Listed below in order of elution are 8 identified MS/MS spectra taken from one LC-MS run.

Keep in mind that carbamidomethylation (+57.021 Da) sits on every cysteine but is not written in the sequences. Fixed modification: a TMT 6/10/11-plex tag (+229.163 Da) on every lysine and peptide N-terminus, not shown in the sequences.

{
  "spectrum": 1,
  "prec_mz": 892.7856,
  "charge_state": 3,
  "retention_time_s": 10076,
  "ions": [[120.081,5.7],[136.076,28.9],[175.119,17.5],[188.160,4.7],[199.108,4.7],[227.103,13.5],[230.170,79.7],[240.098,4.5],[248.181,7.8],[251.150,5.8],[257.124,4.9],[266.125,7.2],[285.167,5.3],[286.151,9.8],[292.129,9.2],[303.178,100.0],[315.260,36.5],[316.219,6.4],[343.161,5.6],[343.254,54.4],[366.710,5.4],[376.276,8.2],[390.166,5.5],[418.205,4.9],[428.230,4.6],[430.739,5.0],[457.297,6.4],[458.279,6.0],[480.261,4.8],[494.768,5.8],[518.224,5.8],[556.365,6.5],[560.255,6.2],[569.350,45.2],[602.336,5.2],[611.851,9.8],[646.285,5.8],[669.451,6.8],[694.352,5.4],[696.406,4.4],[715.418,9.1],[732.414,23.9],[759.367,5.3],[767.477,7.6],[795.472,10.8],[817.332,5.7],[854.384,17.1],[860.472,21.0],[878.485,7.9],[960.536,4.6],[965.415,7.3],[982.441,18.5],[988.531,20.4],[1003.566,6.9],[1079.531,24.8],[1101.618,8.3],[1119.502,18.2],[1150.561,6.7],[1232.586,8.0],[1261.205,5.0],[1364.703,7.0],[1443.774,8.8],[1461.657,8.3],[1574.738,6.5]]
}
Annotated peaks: y1 = 175.119, y2 = 303.178, y3 = 418.205, y5 = 694.352, y6 = 854.384, y7 = 982.441, y8 = 1119.502, y8++ = 560.255, y9 = 1232.586, y11 = 1461.657, y12 = 1574.738, b1 = 343.254, b3 = 569.350, b4 = 732.414, b5 = 860.472, b6 = 988.531, b7 = 1101.618, b10 = 1443.774, y2-H2O = 285.167, y2-NH3 = 286.151, y7-NH3 = 965.415, a1 = 315.260, a6 = 960.536, int(PE-CO) = 199.108, int(PE) = 227.103, int(IH) = 251.150, int(QQ) = 257.124, int(HQ) = 266.125, int(YQ) = 292.129, int(LND) = 343.161, int(PEY) = 390.166, int(PEYQ) = 518.224, int(PEYQQ) = 646.285, int(PEYQQL) = 759.367, immonium Y = 136.076, intact tag = 230.170
Possible identities:
  IPEYQQLLNDIHQCYLDQR as its M+1 isotope, 99%
Backbone bonds with an ion: 15 of 18 | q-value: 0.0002 | Residues the ladder does not order: P2-E3, N9-D10, Y15-L16

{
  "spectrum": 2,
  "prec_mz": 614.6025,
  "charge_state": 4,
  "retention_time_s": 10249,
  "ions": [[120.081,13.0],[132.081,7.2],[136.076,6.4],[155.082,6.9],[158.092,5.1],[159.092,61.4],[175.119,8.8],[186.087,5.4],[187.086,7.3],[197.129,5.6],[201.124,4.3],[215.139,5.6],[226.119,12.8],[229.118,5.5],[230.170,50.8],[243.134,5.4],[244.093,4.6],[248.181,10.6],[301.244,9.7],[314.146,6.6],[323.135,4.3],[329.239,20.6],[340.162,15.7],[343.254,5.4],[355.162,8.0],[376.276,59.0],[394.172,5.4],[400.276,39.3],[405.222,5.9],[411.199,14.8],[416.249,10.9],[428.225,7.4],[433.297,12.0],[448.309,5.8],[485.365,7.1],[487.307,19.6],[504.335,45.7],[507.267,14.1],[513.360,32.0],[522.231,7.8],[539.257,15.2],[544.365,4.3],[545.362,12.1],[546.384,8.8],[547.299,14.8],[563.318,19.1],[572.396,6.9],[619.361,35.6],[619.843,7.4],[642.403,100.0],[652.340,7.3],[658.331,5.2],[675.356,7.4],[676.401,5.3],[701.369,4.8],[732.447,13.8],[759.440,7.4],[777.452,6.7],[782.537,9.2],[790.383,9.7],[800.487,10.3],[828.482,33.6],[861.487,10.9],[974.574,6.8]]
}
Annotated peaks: y1 = 376.276, y2 = 504.335, y3 = 619.361, y4 = 732.447, y5 = 861.487, y6 = 974.574, b1 = 329.239, b2 = 400.276, b3 = 513.360, b4 = 642.403, b5 = 828.482, y2-NH3 = 487.307, a1 = 301.244, a3 = 485.365, a5 = 800.487, int(PG) = 155.082, int(AN-CO) = 158.092, int(AN) = 186.087, int(ID-CO) = 201.124, int(IE-CO) = 215.139, int(PGA) = 226.119, int(ID) = 229.118, int(IE) = 243.134, int(DQ) = 244.093, int(NAQ) = 314.146, int(PGAN) = 340.162, int(PGANA) = 411.199, int(PGANAQ) = 539.257, immonium W = 159.092, intact tag = 230.170
Possible identities:
  VAIEWPGANAQLLEIDQK as its M+2 isotope, 99%
Backbone bonds with an ion: 11 of 17 | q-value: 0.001 | Residues the ladder does not order: P6-L12

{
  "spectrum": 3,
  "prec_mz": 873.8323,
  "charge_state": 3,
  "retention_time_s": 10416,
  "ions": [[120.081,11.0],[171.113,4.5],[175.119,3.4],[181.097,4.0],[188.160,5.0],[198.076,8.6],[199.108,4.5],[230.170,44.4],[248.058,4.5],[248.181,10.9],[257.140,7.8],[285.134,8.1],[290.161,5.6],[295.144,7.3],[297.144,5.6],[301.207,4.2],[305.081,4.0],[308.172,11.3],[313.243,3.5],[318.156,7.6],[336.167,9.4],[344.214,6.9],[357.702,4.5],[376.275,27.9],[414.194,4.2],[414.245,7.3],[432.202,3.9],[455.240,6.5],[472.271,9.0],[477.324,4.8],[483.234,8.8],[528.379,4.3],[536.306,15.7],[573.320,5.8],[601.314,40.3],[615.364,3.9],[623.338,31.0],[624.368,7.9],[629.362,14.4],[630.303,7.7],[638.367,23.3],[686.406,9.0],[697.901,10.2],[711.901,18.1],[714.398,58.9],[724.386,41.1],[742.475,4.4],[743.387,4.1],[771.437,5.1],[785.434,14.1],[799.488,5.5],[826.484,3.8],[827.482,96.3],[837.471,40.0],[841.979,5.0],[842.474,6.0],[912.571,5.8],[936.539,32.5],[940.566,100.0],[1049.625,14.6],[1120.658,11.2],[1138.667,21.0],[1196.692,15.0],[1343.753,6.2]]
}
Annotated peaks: y1 = 376.275, y2 = 536.306, y3 = 623.338, y4 = 724.386, y5 = 837.471, y6 = 936.539, y7 = 1049.625, y8 = 1196.692, y9 = 1343.753, b1 = 344.214, b2 = 472.271, b3 = 601.314, b4 = 714.398, b5 = 827.482, b6 = 940.566, b8 = 1138.667, b9++ = 638.367, b10++ = 711.901, b11++ = 785.434, b12++ = 841.979, b8-H2O = 1120.658, b9-H2O++ = 629.362, a3 = 573.320, a4 = 686.406, a5 = 799.488, a6 = 912.571, int(PT-CO) = 171.113, int(PT-H2O) = 181.097, int(PT) = 199.108, int(HF-CO) = 257.140, int(HF) = 285.134, int(FF) = 295.144, int(PTH-H2O) = 318.156, int(PTH) = 336.167, int(HFF) = 432.202, int(PTHF) = 483.234, int(PTHFF) = 630.303, int(PTHFFI) = 743.387, immonium F = 120.081, intact tag = 230.170, b12++ isotope = 842.474
Possible identities:
  NQEILIPTHFFIVLTSCK as its M+1 isotope, 99%
Backbone bonds with an ion: 16 of 17 | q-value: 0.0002 | Residues the ladder does not order: P7-T8

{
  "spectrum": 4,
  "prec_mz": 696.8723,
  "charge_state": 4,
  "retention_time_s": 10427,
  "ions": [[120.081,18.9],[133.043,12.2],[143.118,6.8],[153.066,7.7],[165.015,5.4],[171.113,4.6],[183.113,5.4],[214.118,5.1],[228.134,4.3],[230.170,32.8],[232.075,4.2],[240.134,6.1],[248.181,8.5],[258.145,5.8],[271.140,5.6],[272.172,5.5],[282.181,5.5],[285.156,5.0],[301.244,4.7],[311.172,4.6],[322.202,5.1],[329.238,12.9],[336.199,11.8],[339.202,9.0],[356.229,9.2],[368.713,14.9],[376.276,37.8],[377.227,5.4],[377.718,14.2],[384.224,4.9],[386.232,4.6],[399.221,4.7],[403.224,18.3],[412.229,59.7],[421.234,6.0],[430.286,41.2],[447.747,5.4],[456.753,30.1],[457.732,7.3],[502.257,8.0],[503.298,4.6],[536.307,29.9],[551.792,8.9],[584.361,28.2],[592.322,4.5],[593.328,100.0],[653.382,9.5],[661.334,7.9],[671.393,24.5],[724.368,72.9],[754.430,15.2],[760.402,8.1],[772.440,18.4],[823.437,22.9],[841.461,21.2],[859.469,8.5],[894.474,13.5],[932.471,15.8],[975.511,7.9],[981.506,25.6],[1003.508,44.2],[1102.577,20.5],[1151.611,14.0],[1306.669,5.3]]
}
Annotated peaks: y1 = 376.276, y2 = 536.307, y3 = 593.328, y4 = 724.368, y5 = 823.437, y6 = 894.474, y7 = 981.506, y9 = 1151.611, b1 = 329.238, b2 = 430.286, b4 = 584.361, b5 = 671.393, b6 = 772.440, b7 = 932.471, b8 = 1003.508, b9 = 1102.577, b11 = 1306.669, b5-H2O = 653.382, b6-H2O = 754.430, a1 = 301.244, a8 = 975.511, int(AV-CO) = 143.118, int(AV) = 171.113, int(GGV) = 214.118, int(GLG) = 228.134, int(CA) = 232.075, int(GLS-H2O) = 240.134, int(GLS) = 258.145, int(GGVG) = 271.140, int(GLGG) = 285.156, immonium F = 120.081, immonium C(cam) = 133.043, intact tag = 230.170
Possible identities:
  VTPGSTCAVFGLGGVGLSAVMGCK as its M+1 isotope, 99%
Backbone bonds with an ion: 17 of 23 | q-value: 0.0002 | Residues the ladder does not order: P3-G4, F10-G11, L12-V15, G16-L17

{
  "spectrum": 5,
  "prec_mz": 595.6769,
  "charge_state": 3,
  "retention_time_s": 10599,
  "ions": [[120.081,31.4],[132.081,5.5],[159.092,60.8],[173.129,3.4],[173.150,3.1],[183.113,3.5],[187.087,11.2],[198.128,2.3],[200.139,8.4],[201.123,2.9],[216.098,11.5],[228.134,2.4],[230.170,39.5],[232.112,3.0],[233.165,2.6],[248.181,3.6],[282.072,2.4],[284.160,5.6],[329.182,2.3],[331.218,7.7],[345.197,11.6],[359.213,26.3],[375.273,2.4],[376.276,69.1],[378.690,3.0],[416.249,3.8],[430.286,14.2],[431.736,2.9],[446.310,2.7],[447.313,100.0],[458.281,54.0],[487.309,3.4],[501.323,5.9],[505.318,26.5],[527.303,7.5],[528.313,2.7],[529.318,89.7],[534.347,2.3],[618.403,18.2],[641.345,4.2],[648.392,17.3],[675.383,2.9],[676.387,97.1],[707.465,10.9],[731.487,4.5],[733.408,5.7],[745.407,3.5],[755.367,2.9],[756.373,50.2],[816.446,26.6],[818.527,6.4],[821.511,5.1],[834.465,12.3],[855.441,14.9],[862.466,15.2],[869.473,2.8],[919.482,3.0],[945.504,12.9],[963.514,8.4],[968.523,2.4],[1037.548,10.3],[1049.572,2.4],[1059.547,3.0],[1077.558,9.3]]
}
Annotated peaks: y1 = 376.276, y2 = 447.313, y4 = 707.465, y5 = 821.511, b1 = 359.213, b2 = 458.281, b3 = 529.318, b4 = 676.387, b5 = 862.466, b6 = 963.514, b7 = 1077.558, b6-H2O = 945.504, b7-H2O = 1059.547, a1 = 331.218, a2 = 430.286, a3 = 501.323, a4 = 648.392, int(NL-CO) = 200.139, int(TN) = 216.098, int(NL) = 228.134, int(TNL) = 329.182, immonium F = 120.081, immonium W = 159.092, intact tag = 230.170
Possible identities:
  EVAFWTNLFAK as its M+1 isotope, 99%
Backbone bonds with an ion: 9 of 10 | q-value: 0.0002 | Residues the ladder does not order: L8-F9

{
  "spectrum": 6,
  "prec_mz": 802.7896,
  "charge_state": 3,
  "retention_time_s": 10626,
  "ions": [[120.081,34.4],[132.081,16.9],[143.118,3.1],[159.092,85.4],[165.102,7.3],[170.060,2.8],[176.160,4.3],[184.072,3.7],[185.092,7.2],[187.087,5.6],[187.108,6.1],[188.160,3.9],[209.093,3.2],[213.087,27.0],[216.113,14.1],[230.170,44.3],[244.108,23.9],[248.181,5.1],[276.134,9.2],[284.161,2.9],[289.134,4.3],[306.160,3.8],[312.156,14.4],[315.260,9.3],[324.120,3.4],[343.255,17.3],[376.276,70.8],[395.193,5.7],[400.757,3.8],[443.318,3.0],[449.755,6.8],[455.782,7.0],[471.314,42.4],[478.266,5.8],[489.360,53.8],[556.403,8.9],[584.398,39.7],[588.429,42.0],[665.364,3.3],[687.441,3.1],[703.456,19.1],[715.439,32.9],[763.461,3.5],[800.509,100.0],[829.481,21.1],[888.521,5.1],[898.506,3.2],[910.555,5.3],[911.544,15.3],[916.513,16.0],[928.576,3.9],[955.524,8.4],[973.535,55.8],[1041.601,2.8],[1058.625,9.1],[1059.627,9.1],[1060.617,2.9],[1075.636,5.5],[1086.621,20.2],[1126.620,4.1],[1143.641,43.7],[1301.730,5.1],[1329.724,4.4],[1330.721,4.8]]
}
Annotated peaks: y1 = 376.276, y2 = 489.360, y3 = 588.429, y4 = 703.456, y5 = 800.509, y5++ = 400.757, y6 = 928.576, y7 = 1075.636, b1 = 343.255, b2 = 471.314, b3 = 584.398, b4 = 715.439, b5 = 829.481, b6 = 916.513, b7 = 973.535, b8 = 1086.621, b9 = 1143.641, b10 = 1329.724, y6-H2O = 910.555, y6-NH3 = 911.544, y6-H2O++ = 455.782, b6-H2O = 898.506, b7-H2O = 955.524, b9-NH3 = 1126.620, a1 = 315.260, a2 = 443.318, a3 = 556.403, a4 = 687.441, a6 = 888.521, a8 = 1058.625, a10 = 1301.730, int(PD-CO) = 185.092, int(PD) = 213.087, int(GW-CO) = 216.113, int(GW) = 244.108, int(FQ) = 276.134, int(PDV) = 312.156, immonium F = 120.081, immonium W = 159.092, intact tag = 230.170, a8 isotope = 1059.627, b10 isotope = 1330.721
Possible identities:
  IQLMNSGIGWFQPDVLK as its M+2 isotope, 99%
Backbone bonds with an ion: 16 of 16 | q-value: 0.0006 | Residues the ladder does not order: none

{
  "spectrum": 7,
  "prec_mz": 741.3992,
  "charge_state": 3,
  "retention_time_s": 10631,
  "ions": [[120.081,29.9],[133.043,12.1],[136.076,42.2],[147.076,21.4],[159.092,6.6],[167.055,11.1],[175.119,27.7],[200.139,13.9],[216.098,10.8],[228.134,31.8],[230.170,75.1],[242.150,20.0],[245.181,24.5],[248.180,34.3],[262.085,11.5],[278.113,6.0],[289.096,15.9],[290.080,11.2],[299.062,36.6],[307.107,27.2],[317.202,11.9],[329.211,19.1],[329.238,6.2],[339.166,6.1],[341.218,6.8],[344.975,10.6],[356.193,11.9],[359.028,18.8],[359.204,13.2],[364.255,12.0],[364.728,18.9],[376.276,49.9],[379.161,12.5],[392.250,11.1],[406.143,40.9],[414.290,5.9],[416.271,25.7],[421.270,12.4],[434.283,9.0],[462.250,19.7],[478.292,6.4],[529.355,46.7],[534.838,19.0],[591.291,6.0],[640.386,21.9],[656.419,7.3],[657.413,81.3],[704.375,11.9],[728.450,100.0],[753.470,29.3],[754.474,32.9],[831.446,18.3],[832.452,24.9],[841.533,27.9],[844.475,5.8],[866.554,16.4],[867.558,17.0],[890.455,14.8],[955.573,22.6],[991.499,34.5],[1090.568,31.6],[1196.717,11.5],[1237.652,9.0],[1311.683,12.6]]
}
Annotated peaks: y1 = 147.076, y2 = 307.107, b1 = 317.202, b2 = 416.271, b3 = 529.355, b4 = 657.413, b5 = 728.450, b6 = 841.533, b7 = 955.573, b9 = 1196.717, y2-H2O = 289.096, y2-NH3 = 290.080, b4-NH3 = 640.386, int(VLQ) = 341.218, int(NLQ) = 356.193, int(YNT) = 379.161, immonium C(cam) = 133.043, immonium Y = 136.076, intact tag = 230.170
Possible identities:
  SVLQAINLQVQIYNTCQ as its M+1 isotope, 95%
Backbone bonds with an ion: 10 of 16 | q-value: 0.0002 | Residues the ladder does not order: L8-Q9, V10-T15

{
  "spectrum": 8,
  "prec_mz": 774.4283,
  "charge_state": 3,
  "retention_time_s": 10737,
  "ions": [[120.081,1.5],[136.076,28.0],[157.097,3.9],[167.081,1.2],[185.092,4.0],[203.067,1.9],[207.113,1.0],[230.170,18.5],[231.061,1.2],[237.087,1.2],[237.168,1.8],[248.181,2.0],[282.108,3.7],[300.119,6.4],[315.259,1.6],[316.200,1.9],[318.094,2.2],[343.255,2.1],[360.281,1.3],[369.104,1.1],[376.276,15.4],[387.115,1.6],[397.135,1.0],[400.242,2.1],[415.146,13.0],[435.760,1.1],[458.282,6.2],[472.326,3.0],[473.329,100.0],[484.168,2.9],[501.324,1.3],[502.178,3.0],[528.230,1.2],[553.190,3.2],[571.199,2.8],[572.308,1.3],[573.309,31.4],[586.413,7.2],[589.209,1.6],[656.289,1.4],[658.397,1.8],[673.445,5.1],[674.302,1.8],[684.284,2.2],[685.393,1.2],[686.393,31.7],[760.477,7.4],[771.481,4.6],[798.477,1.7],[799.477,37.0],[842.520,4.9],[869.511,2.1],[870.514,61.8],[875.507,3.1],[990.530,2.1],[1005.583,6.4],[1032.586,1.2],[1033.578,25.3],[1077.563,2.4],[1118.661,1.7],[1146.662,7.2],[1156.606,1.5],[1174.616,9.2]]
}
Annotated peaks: y1 = 376.276, y2 = 473.329, y2++ = 237.168, y3 = 586.413, y4 = 673.445, y5 = 760.477, y6 = 875.507, y7 = 990.530, y8 = 1077.563, y9 = 1174.616, b1 = 343.255, b2 = 458.282, b3 = 573.309, b4 = 686.393, b5 = 799.477, b6 = 870.514, b7 = 1033.578, b8 = 1146.662, y9-H2O = 1156.606, a1 = 315.259, a4 = 658.397, a5 = 771.481, a6 = 842.520, a7 = 1005.583, a8 = 1118.661, int(PS-CO) = 157.097, int(PS-H2O) = 167.081, int(PS) = 185.092, int(SD) = 203.067, int(DD) = 231.061, int(PSD-H2O) = 282.108, int(PSD) = 300.119, int(SDD) = 318.094, int(PSDD) = 415.146, int(PSDDS) = 502.178, int(PSDDSS) = 589.209, immonium Y = 136.076, intact tag = 230.170
Possible identities:
  LDDLLAYLPSDDSSLPK as its M+1 isotope, 99%
Backbone bonds with an ion: 16 of 16 | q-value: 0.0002 | Residues the ladder does not order: none

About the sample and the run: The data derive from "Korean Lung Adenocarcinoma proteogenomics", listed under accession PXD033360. The sample was sourced from Homo sapiens. Conditions of this sample: material: lung tissue; clinical group: never-smoker lung adenocarcinoma without EGFR or ALK alteration; extract: tryptic peptides, high-pH reversed-phase fraction, global proteome; fraction: 2. Enzymatic digestion was performed using trypsin. How were the spectra acquired? On Q Exactive, using HCD.